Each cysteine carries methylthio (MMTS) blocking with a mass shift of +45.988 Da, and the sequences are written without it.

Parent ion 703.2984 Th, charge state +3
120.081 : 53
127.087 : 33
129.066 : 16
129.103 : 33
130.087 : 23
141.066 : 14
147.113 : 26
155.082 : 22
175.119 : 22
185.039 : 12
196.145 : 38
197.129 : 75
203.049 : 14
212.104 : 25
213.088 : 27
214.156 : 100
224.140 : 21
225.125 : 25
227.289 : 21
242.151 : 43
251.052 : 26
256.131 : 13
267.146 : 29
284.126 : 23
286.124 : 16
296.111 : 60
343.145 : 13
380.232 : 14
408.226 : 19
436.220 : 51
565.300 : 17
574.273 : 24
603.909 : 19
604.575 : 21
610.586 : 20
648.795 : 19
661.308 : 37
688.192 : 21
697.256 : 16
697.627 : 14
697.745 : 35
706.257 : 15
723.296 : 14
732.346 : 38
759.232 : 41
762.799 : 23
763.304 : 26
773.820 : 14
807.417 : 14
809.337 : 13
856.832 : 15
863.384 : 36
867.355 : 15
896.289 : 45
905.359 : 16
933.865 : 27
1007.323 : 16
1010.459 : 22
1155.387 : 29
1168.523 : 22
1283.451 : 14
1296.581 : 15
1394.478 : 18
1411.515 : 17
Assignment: QLGPGMIQQMQHACNECK
ID confidence: probable
PTMs: only the fixed ones
Formula: C83H138N26O26S6
Theoretical neutral mass: 2106.8600 Da
Cleavages seen: 12 of 17
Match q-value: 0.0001
Order taken from the database: Q1-L2, G5-M6, M10-Q11, C14-E16
What each peak is: {"127.09": "int. GP-CO", "129.10": "y1-H2O", "130.09": "y1-NH3", "147.11": "y1", "155.08": "int. GP", "212.10": "int. GPG", "214.16": "a2", "224.14": "b2-H2O", "225.13": "b2-NH3", "242.15": "b2", "286.12": "int. PGM", "296.11": "y2", "343.15": "int. GPGM", "436.22": "b5-NH3", "603.91": "y15+++", "688.19": "y5", "697.26": "y11-H2O++", "697.63": "precursor-NH3+++", "697.75": "y11-NH3++", "706.26": "y11++", "759.23": "y6", "762.80": "y12++", "763.30": "y12++ M+1", "807.42": "b8-H2O", "856.83": "y14++", "896.29": "y7", "905.36": "y15++", "933.87": "y16++", "1007.32": "y8-NH3", "1155.39": "y9", "1283.45": "y10", "1394.48": "y11-NH3", "1411.52": "y11"}

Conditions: The sample derives from Arabidopsis thaliana. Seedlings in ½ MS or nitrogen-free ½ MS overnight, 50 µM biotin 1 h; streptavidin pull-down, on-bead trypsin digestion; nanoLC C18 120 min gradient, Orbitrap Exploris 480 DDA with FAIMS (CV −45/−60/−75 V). Sample details: strain: Col-0; material: seedlings, 7-day-old; extract: streptavidin pull-down of biotinylated proteins, on-bead trypsin digest. The peptides result from digestion with trypsin. Fragmentation: HCD; instrument: Orbitrap Exploris 480.